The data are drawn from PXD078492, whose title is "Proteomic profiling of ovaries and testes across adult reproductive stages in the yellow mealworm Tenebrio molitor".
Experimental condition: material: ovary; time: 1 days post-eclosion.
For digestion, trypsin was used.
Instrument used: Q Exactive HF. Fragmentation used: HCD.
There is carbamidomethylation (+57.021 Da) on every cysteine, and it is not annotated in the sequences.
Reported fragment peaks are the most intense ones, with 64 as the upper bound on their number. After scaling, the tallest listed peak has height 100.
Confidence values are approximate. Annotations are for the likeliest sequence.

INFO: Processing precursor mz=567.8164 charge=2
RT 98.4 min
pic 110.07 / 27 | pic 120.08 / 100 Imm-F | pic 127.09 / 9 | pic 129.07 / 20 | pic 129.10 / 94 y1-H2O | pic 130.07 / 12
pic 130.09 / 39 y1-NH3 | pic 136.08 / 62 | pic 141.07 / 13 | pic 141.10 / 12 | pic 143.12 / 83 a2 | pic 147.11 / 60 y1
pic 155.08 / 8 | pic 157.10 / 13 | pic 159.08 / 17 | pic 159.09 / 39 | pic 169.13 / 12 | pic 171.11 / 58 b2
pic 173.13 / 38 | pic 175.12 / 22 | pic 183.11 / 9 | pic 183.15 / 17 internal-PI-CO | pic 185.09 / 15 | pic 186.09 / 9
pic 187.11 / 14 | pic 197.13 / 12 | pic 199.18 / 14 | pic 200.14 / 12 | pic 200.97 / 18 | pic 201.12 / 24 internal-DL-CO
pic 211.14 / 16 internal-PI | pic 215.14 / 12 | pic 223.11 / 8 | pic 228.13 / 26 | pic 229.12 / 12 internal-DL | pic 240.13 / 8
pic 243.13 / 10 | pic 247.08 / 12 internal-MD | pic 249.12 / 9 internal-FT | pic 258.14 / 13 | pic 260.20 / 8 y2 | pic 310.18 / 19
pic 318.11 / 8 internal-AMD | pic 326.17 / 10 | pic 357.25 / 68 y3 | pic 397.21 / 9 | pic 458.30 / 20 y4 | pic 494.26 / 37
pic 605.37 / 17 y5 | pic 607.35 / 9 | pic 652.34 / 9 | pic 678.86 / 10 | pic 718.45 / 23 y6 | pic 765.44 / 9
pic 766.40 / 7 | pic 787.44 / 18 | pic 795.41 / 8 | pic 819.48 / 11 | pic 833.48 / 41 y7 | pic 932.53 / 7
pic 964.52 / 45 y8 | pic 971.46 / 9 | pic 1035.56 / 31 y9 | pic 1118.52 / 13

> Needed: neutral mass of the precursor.
Subtract 1.00728 from the m/z and multiply the result by 2: 1133.618 Da.

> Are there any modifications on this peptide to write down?
No modification to report.

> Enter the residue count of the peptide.
Residue count: 10.

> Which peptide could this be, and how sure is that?
VAMDLFTPIK (prob. 99%)

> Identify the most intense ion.
Peak at m/z 120.08, assigned Imm-F: the immonium ion of phenylalanine.

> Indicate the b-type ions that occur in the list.
b2.